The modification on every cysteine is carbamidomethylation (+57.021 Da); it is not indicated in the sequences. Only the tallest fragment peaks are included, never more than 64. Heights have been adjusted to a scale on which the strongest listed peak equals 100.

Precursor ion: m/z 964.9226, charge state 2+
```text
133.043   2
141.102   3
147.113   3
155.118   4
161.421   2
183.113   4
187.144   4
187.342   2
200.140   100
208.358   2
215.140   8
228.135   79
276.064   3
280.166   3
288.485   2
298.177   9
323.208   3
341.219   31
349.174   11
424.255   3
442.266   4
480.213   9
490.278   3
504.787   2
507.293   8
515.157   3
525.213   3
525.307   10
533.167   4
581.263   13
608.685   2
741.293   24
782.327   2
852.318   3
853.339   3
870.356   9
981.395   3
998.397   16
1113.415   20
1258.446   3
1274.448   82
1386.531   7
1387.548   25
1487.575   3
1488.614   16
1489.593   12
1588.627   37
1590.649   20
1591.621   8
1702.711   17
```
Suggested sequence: NIITTICDEQCTMSDK
Confidence in the match: secure
Also possible: none
Mods: only the fixed ones | Precursor error: -1.0 ppm | Observed mass: 1927.831 Da | Order taken from the database: N1-I2, I6-C7, E9-Q10, S14-D15
Fragment annotation:
133.043,imm(C(cam))
147.113,y1
187.144,IT-CO internal
200.140,a2
215.140,IT internal
228.135,b2
276.064,CD internal
323.208,b3-H2O
341.219,b3
349.174,y3
424.255,b4-H2O
442.266,b4
480.213,y4
525.307,b5-H2O
533.167,CDEQ internal
581.263,y5
741.293,y6
852.318,y7-NH3
998.397,y8
1113.415,y9
1386.531,y11
1487.575,y12
1588.627,y13

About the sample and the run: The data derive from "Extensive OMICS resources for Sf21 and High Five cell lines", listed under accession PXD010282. Species listed for the study: Spodoptera frugiperda and Trichoplusia ni. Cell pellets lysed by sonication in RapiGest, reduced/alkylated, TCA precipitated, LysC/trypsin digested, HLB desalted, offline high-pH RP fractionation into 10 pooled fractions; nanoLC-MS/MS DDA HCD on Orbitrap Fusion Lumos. Experimental condition: strain: High Five; material: cells; extract: tryptic peptides, high pH reversed-phase prefractionated; method: MaxQuant Andromeda peak list, HCD FTMS. The digesting enzyme was trypsin. These are deconvoluted peaks, so an ion of higher charge, the precursor included, can appear at its 1+ m/z.